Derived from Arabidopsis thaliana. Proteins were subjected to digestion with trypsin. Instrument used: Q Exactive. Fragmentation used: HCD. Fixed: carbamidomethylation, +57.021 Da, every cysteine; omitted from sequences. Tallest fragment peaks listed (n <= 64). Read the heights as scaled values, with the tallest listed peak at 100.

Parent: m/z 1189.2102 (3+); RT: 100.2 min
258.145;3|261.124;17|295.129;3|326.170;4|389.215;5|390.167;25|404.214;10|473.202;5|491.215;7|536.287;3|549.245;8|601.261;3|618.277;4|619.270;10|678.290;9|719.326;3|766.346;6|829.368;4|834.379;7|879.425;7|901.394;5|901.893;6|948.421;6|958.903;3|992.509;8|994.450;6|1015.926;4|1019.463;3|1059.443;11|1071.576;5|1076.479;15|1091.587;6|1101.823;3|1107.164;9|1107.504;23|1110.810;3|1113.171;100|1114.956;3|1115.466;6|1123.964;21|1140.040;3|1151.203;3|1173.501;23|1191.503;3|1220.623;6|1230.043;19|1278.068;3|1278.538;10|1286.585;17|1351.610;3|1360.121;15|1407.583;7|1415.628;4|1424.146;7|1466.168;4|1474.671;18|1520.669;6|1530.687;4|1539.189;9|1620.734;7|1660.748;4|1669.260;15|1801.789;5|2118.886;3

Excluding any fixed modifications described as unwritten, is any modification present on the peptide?
Modifications to report: none.

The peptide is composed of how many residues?
A total of 32 residues.

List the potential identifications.
DIPYETQFLLVESNDGSHLESDGANGVECNQK
ID confidence: very strong

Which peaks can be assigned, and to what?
[(389.215, "y3"), (549.245, "y4"), (678.290, "y5"), (834.379, "y7"), (948.421, "y8"), (1019.463, "y9"), (1076.479, "y10"), (1191.503, "y11"), (1278.538, "y12"), (1407.583, "y13"), (1520.669, "y14"), (829.368, "y15++"), (1801.789, "y17"), (901.394, "y17++"), (958.903, "y18++"), (1015.926, "y19++"), (1059.443, "y20++"), (1123.964, "y21++"), (1173.501, "y22++"), (1230.043, "y23++"), (1286.585, "y24++"), (1360.121, "y25++"), (1424.146, "y26++"), (1474.671, "y27++"), (1539.189, "y28++"), (1620.734, "y29++"), (1669.260, "y30++"), (1113.171, "y30+++"), (326.170, "b3"), (618.277, "b5"), (719.326, "b6"), (994.450, "b8"), (1220.623, "b10"), (258.145, "y2-NH3"), (1114.956, "y21-H2O++"), (1278.068, "y24-NH3++"), (1351.610, "y25-NH3++"), (1415.628, "y26-NH3++"), (1466.168, "y27-NH3++"), (1530.687, "y28-NH3++"), (1660.748, "y30-NH3++"), (261.124, "internal-PY"), (390.167, "internal-PYE"), (491.215, "internal-PYET"), (619.270, "internal-PYETQ"), (766.346, "internal-PYETQF"), (901.893, "y17++ M+1"), (1115.466, "y21-H2O++ M+1")]